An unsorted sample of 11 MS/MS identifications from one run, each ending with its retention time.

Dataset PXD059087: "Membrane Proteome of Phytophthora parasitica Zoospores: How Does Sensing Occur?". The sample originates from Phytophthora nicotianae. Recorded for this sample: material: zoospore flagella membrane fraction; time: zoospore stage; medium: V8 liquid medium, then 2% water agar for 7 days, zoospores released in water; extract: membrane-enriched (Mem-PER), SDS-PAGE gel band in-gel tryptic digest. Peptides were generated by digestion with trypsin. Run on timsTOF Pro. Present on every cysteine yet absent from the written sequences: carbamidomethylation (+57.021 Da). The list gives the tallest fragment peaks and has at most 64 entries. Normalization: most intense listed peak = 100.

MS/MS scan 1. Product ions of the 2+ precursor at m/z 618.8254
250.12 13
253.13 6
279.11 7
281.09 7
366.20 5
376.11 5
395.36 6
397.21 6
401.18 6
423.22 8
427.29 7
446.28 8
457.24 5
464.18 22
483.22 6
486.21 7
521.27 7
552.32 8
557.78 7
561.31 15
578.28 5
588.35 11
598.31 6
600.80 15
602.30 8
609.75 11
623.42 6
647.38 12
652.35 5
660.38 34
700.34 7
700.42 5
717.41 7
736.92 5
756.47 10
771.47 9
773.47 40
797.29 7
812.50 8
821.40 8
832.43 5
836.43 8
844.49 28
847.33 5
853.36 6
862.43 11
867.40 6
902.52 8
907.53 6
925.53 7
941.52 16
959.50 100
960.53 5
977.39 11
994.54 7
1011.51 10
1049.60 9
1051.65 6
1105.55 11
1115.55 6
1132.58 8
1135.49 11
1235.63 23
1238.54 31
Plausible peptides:
* NYDAIVDWLK (0.90)
Annotation:
250.12 13 a2
253.13 6 none
279.11 7 none
281.09 7 none
366.20 5 none
376.11 5 b3-NH3
395.36 6 none
397.21 6 none
401.18 6 none
423.22 8 none
427.29 7 none
446.28 8 y3
457.24 5 none
464.18 22 b4
483.22 6 none
486.21 7 none
521.27 7 none
552.32 8 none
557.78 7 none
561.31 15 y4
578.28 5 none
588.35 11 none
598.31 6 none
600.80 15 none
602.30 8 none
609.75 11 none
623.42 6 none
647.38 12 none
652.35 5 none
660.38 34 y5
700.34 7 none
700.42 5 none
717.41 7 none
736.92 5 none
756.47 10 none
771.47 9 none
773.47 40 y6
797.29 7 none
812.50 8 none
821.40 8 none
832.43 5 none
836.43 8 none
844.49 28 y7
847.33 5 none
853.36 6 none
862.43 11 none
867.40 6 none
902.52 8 none
907.53 6 none
925.53 7 none
941.52 16 y8-H2O
959.50 100 y8
960.53 5 none
977.39 11 none
994.54 7 none
1011.51 10 none
1049.60 9 none
1051.65 6 none
1105.55 11 y9-NH3
1115.55 6 none
1132.58 8 none
1135.49 11 none
1235.63 23 none
1238.54 31 none
Elution time: 35.5 minutes

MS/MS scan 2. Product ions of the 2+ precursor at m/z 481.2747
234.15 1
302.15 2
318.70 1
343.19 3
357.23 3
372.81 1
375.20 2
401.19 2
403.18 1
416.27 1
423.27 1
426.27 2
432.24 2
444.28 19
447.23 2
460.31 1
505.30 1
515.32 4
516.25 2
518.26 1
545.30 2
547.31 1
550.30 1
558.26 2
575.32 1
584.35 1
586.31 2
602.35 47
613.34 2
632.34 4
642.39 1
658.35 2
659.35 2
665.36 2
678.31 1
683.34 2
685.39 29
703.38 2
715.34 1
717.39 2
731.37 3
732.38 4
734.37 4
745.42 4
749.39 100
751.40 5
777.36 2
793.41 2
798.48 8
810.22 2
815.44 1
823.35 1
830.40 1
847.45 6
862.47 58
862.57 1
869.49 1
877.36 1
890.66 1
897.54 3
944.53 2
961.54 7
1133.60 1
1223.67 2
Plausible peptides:
* VLM[Oxidation]SAPLSK (0.99)
Annotation:
234.15 1 y2
302.15 2 none
318.70 1 none
343.19 3 none
357.23 3 none
372.81 1 none
375.20 2 y7^2+
401.19 2 none
403.18 1 none
416.27 1 none
423.27 1 none
426.27 2 y4-H2O
432.24 2 none
444.28 19 y4
447.23 2 b4
460.31 1 none
505.30 1 none
515.32 4 y5
516.25 2 none
518.26 1 b5
545.30 2 none
547.31 1 none
550.30 1 none
558.26 2 none
575.32 1 none
584.35 1 y6-H2O
586.31 2 none
602.35 47 y6
613.34 2 none
632.34 4 none
642.39 1 none
658.35 2 none
659.35 2 none
665.36 2 none
678.31 1 none
683.34 2 none
685.39 29 y7-CH4SO
703.38 2 none
715.34 1 none
717.39 2 none
731.37 3 y7-H2O
732.38 4 none
734.37 4 none
745.42 4 none
749.39 100 y7
751.40 5 none
777.36 2 none
793.41 2 none
798.48 8 y8-CH4SO
810.22 2 none
815.44 1 b8
823.35 1 none
830.40 1 none
847.45 6 none
862.47 58 y8
862.57 1 none
869.49 1 none
877.36 1 none
890.66 1 none
897.54 3 none
944.53 2 none
961.54 7 precursor
1133.60 1 none
1223.67 2 none
Elution time: 12.0 minutes

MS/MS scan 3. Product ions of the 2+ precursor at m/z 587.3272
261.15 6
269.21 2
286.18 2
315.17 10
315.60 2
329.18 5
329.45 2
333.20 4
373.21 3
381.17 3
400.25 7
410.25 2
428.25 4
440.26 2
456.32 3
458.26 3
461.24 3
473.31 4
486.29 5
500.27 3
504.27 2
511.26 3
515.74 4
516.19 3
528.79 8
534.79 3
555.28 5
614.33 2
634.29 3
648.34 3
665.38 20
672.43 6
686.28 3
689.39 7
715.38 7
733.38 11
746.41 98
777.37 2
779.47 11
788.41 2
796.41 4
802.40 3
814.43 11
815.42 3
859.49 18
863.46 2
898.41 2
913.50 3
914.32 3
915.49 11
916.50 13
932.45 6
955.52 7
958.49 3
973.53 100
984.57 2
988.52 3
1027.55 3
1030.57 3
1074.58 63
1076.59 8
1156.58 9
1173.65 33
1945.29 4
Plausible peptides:
* VTGGIGTDLVNK (0.99)
Annotation:
261.15 6 y2
269.21 2 none
286.18 2 none
315.17 10 b4
315.60 2 none
329.18 5 internal TGGI
329.45 2 none
333.20 4 none
373.21 3 none
381.17 3 none
400.25 7 none
410.25 2 b5-H2O
428.25 4 b5
440.26 2 none
456.32 3 none
458.26 3 none
461.24 3 none
473.31 4 y4
486.29 5 none
500.27 3 none
504.27 2 none
511.26 3 none
515.74 4 none
516.19 3 none
528.79 8 y11-H2O^2+
534.79 3 none
555.28 5 none
614.33 2 none
634.29 3 none
648.34 3 none
665.38 20 none
672.43 6 none
686.28 3 none
689.39 7 y6
715.38 7 none
733.38 11 none
746.41 98 y7
777.37 2 none
779.47 11 none
788.41 2 none
796.41 4 b9-H2O
802.40 3 none
814.43 11 b9
815.42 3 none
859.49 18 y8
863.46 2 none
898.41 2 none
913.50 3 b10
914.32 3 none
915.49 11 none
916.50 13 y9
932.45 6 none
955.52 7 y10-H2O
958.49 3 none
973.53 100 y10
984.57 2 none
988.52 3 none
1027.55 3 b11
1030.57 3 none
1074.58 63 y11
1076.59 8 none
1156.58 9 none
1173.65 33 precursor
1945.29 4 none
Elution time: 19.0 minutes

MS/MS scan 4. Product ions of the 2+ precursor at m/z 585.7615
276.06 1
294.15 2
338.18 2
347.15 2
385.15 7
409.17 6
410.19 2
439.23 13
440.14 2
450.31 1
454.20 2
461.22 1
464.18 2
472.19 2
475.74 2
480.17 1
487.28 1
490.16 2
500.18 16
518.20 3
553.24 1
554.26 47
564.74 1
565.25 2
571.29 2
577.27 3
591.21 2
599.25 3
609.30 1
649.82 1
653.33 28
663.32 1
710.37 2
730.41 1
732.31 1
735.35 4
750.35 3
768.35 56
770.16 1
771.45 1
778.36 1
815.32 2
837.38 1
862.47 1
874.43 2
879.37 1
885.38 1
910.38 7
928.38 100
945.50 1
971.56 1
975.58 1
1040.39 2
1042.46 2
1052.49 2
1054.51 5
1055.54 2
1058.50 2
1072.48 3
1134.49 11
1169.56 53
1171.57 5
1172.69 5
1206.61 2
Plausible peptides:
* ELCDVDTYR (0.99)
Annotation:
276.06 1 none
294.15 2 none
338.18 2 y2
347.15 2 none
385.15 7 b3-H2O
409.17 6 none
410.19 2 none
439.23 13 y3
440.14 2 none
450.31 1 none
454.20 2 none
461.22 1 none
464.18 2 none
472.19 2 none
475.74 2 none
480.17 1 none
487.28 1 none
490.16 2 internal CDVD
500.18 16 b4-H2O
518.20 3 b4
553.24 1 none
554.26 47 y4
564.74 1 none
565.25 2 none
571.29 2 none
577.27 3 none
591.21 2 none
599.25 3 b5-H2O
609.30 1 none
649.82 1 none
653.33 28 y5
663.32 1 none
710.37 2 none
730.41 1 none
732.31 1 none
735.35 4 none
750.35 3 y6-H2O
768.35 56 y6
770.16 1 none
771.45 1 none
778.36 1 none
815.32 2 b7-H2O
837.38 1 none
862.47 1 none
874.43 2 none
879.37 1 none
885.38 1 none
910.38 7 y7-H2O
928.38 100 y7
945.50 1 none
971.56 1 none
975.58 1 none
1040.39 2 none
1042.46 2 none
1052.49 2 none
1054.51 5 none
1055.54 2 none
1058.50 2 none
1072.48 3 none
1134.49 11 none
1169.56 53 none
1171.57 5 none
1172.69 5 none
1206.61 2 none
Elution time: 15.5 minutes

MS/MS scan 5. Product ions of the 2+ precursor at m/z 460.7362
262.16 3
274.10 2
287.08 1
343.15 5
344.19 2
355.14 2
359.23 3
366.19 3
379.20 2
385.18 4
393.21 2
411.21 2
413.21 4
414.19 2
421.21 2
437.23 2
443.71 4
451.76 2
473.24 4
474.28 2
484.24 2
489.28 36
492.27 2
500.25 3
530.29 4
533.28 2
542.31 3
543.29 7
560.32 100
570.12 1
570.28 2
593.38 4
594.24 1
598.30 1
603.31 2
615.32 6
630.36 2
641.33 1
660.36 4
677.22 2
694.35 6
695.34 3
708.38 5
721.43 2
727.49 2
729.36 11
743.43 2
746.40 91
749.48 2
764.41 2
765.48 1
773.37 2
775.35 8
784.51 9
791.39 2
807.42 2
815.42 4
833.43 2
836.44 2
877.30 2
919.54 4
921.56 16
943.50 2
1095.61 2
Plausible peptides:
* SSWANLSR (0.98)
Annotation:
262.16 3 none
274.10 2 none
287.08 1 none
343.15 5 none
344.19 2 none
355.14 2 none
359.23 3 none
366.19 3 none
379.20 2 none
385.18 4 none
393.21 2 none
411.21 2 none
413.21 4 none
414.19 2 none
421.21 2 none
437.23 2 none
443.71 4 none
451.76 2 none
473.24 4 none
474.28 2 none
484.24 2 none
489.28 36 y4
492.27 2 none
500.25 3 none
530.29 4 none
533.28 2 none
542.31 3 y5-H2O
543.29 7 y5-NH3
560.32 100 y5
570.12 1 none
570.28 2 none
593.38 4 none
594.24 1 none
598.30 1 none
603.31 2 none
615.32 6 none
630.36 2 none
641.33 1 none
660.36 4 none
677.22 2 none
694.35 6 none
695.34 3 none
708.38 5 none
721.43 2 none
727.49 2 none
729.36 11 y6-NH3
743.43 2 none
746.40 91 y6
749.48 2 none
764.41 2 none
765.48 1 none
773.37 2 none
775.35 8 none
784.51 9 none
791.39 2 none
807.42 2 none
815.42 4 y7-H2O
833.43 2 y7
836.44 2 none
877.30 2 none
919.54 4 none
921.56 16 none
943.50 2 none
1095.61 2 none
Elution time: 14.6 minutes

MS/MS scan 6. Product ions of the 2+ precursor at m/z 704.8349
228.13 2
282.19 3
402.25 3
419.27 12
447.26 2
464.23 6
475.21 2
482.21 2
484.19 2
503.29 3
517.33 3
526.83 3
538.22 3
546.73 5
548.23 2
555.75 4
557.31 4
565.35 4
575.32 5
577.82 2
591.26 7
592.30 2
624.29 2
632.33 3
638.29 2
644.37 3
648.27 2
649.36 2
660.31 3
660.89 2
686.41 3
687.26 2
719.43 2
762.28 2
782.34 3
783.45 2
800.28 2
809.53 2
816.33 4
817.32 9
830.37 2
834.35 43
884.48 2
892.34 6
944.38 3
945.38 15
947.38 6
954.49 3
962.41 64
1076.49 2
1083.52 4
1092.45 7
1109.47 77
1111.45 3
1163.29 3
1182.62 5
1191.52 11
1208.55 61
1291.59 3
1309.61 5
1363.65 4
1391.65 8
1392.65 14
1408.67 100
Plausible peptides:
* VTVFQQDEEDAK (0.99)
Annotation:
228.13 2 none
282.19 3 none
402.25 3 none
419.27 12 a4
447.26 2 b4
464.23 6 none
475.21 2 none
482.21 2 none
484.19 2 none
503.29 3 none
517.33 3 none
526.83 3 none
538.22 3 none
546.73 5 y9-NH3^2+
548.23 2 none
555.75 4 none
557.31 4 b5-H2O
565.35 4 none
575.32 5 b5
577.82 2 none
591.26 7 y5
592.30 2 none
624.29 2 none
632.33 3 none
638.29 2 none
644.37 3 none
648.27 2 none
649.36 2 none
660.31 3 none
660.89 2 none
686.41 3 none
687.26 2 none
719.43 2 none
762.28 2 none
782.34 3 none
783.45 2 none
800.28 2 none
809.53 2 none
816.33 4 y7-H2O
817.32 9 y7-NH3
830.37 2 none
834.35 43 y7
884.48 2 none
892.34 6 none
944.38 3 none
945.38 15 y8-NH3
947.38 6 none
954.49 3 none
962.41 64 y8
1076.49 2 b9
1083.52 4 none
1092.45 7 y9-NH3
1109.47 77 y9
1111.45 3 none
1163.29 3 none
1182.62 5 none
1191.52 11 b10
1208.55 61 y10
1291.59 3 y11-H2O
1309.61 5 y11
1363.65 4 none
1391.65 8 none
1392.65 14 none
1408.67 100 precursor
Elution time: 15.7 minutes

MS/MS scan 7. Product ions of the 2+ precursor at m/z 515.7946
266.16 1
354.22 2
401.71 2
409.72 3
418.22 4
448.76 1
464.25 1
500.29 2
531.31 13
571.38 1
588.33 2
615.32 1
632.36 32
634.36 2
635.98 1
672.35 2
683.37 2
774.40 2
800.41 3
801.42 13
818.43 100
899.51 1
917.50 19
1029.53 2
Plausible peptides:
* IVWTLGWR (0.99)
Annotation:
266.16 1 y4^2+
354.22 2 none
401.71 2 none
409.72 3 y6^2+
418.22 4 y3
448.76 1 none
464.25 1 none
500.29 2 b4
531.31 13 y4
571.38 1 none
588.33 2 none
615.32 1 none
632.36 32 y5
634.36 2 none
635.98 1 none
672.35 2 none
683.37 2 none
774.40 2 none
800.41 3 none
801.42 13 none
818.43 100 y6
899.51 1 none
917.50 19 y7
1029.53 2 none
Elution time: 33.9 minutes

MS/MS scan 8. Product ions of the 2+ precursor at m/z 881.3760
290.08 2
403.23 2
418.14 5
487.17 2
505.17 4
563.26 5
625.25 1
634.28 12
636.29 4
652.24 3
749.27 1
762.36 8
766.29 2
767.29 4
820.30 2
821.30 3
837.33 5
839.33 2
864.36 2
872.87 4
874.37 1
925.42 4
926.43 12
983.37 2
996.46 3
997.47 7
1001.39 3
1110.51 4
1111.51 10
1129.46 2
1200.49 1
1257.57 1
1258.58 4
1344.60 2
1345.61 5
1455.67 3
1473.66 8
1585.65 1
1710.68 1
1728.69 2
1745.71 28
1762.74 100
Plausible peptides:
* CEQSFNAYQACLDR (0.99)
Annotation:
290.08 2 b2
403.23 2 y3
418.14 5 b3
487.17 2 b4-H2O
505.17 4 b4
563.26 5 y4
625.25 1 none
634.28 12 none
636.29 4 none
652.24 3 b5
749.27 1 b6-NH3
762.36 8 y6
766.29 2 b6
767.29 4 none
820.30 2 b7-NH3
821.30 3 none
837.33 5 b7
839.33 2 none
864.36 2 none
872.87 4 precursor-NH3^2+
874.37 1 none
925.42 4 y7
926.43 12 none
983.37 2 b8-NH3
996.46 3 y8
997.47 7 none
1001.39 3 none
1110.51 4 y9
1111.51 10 none
1129.46 2 none
1200.49 1 none
1257.57 1 y10
1258.58 4 none
1344.60 2 y11
1345.61 5 none
1455.67 3 none
1473.66 8 none
1585.65 1 none
1710.68 1 none
1728.69 2 none
1745.71 28 none
1762.74 100 none
Elution time: 22.4 minutes

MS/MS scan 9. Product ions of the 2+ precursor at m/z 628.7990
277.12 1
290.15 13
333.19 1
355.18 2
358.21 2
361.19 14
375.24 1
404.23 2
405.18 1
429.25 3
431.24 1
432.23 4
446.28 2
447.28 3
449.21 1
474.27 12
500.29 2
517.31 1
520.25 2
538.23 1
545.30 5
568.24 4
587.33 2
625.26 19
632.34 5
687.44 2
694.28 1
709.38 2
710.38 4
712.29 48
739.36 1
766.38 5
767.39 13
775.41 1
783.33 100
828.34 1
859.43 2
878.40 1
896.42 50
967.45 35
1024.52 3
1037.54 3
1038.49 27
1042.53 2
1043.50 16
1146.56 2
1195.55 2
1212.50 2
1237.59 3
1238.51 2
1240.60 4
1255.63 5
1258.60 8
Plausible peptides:
* AFAAIASGYDDR (0.99)
Annotation:
277.12 1 none
290.15 13 b3
333.19 1 a4
355.18 2 none
358.21 2 none
361.19 14 b4
375.24 1 none
404.23 2 none
405.18 1 y3
429.25 3 none
431.24 1 none
432.23 4 none
446.28 2 a5
447.28 3 none
449.21 1 none
474.27 12 b5
500.29 2 none
517.31 1 none
520.25 2 none
538.23 1 none
545.30 5 b6
568.24 4 y4
587.33 2 none
625.26 19 y5
632.34 5 b7
687.44 2 none
694.28 1 y6-H2O
709.38 2 none
710.38 4 none
712.29 48 y6
739.36 1 none
766.38 5 none
767.39 13 none
775.41 1 none
783.33 100 y7
828.34 1 none
859.43 2 none
878.40 1 y8-H2O
896.42 50 y8
967.45 35 b10
1024.52 3 none
1037.54 3 none
1038.49 27 y10
1042.53 2 none
1043.50 16 none
1146.56 2 none
1195.55 2 none
1212.50 2 none
1237.59 3 none
1238.51 2 none
1240.60 4 none
1255.63 5 none
1258.60 8 none
Elution time: 21.7 minutes

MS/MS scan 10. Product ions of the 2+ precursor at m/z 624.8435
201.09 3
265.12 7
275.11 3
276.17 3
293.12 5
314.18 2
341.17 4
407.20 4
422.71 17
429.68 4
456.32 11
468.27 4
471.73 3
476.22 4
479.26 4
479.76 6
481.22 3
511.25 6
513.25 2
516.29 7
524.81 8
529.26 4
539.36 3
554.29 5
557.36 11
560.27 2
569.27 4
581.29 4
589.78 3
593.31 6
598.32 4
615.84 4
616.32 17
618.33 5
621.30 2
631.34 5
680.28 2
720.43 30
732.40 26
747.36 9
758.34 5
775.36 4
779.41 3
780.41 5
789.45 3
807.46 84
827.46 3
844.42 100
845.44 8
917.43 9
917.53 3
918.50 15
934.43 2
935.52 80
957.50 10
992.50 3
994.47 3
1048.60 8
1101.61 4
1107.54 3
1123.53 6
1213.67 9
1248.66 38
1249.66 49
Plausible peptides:
* EAIQSYTPIVK (0.99)
Annotation:
201.09 3 b2
265.12 7 internal YT
275.11 3 none
276.17 3 none
293.12 5 none
314.18 2 none
341.17 4 none
407.20 4 none
422.71 17 none
429.68 4 none
456.32 11 y4
468.27 4 y8^2+
471.73 3 none
476.22 4 none
479.26 4 none
479.76 6 none
481.22 3 none
511.25 6 b5-H2O
513.25 2 none
516.29 7 y9-NH3^2+
524.81 8 y9^2+
529.26 4 b5
539.36 3 y5-H2O
554.29 5 none
557.36 11 y5
560.27 2 none
569.27 4 none
581.29 4 none
589.78 3 none
593.31 6 none
598.32 4 none
615.84 4 precursor-H2O^2+
616.32 17 precursor-NH3^2+
618.33 5 none
621.30 2 none
631.34 5 none
680.28 2 none
720.43 30 y6
732.40 26 none
747.36 9 none
758.34 5 none
775.36 4 b7-H2O
779.41 3 none
780.41 5 none
789.45 3 y7-H2O
807.46 84 y7
827.46 3 none
844.42 100 none
845.44 8 none
917.43 9 none
917.53 3 y8-H2O
918.50 15 y8-NH3
934.43 2 none
935.52 80 y8
957.50 10 none
992.50 3 none
994.47 3 none
1048.60 8 y9
1101.61 4 y10-H2O
1107.54 3 none
1123.53 6 none
1213.67 9 none
1248.66 38 none
1249.66 49 none
Elution time: 22.3 minutes

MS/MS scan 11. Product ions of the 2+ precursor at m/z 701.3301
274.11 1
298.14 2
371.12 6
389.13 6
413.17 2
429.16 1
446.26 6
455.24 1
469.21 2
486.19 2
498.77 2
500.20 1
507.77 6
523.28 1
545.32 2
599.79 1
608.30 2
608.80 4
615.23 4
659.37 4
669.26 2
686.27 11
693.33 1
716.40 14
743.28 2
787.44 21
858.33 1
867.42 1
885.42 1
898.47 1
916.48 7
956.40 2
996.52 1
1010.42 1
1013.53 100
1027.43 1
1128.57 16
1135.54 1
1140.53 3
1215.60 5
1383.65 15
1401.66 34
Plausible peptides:
* GESDPEAGNVALDK (0.99)
Annotation:
274.11 1 b3
298.14 2 internal PEA
371.12 6 b4-H2O
389.13 6 b4
413.17 2 none
429.16 1 none
446.26 6 y4
455.24 1 none
469.21 2 internal PEAGN
486.19 2 b5
498.77 2 none
500.20 1 none
507.77 6 none
523.28 1 none
545.32 2 none
599.79 1 y12-NH3^2+
608.30 2 y12^2+
608.80 4 none
615.23 4 b6
659.37 4 y6
669.26 2 none
686.27 11 b7
693.33 1 none
716.40 14 y7
743.28 2 b8
787.44 21 y8
858.33 1 none
867.42 1 none
885.42 1 none
898.47 1 y9-H2O
916.48 7 y9
956.40 2 b10
996.52 1 y10-NH3
1010.42 1 b11-NH3
1013.53 100 y10
1027.43 1 b11
1128.57 16 y11
1135.54 1 none
1140.53 3 b12
1215.60 5 y12
1383.65 15 none
1401.66 34 precursor
Elution time: 13.5 minutes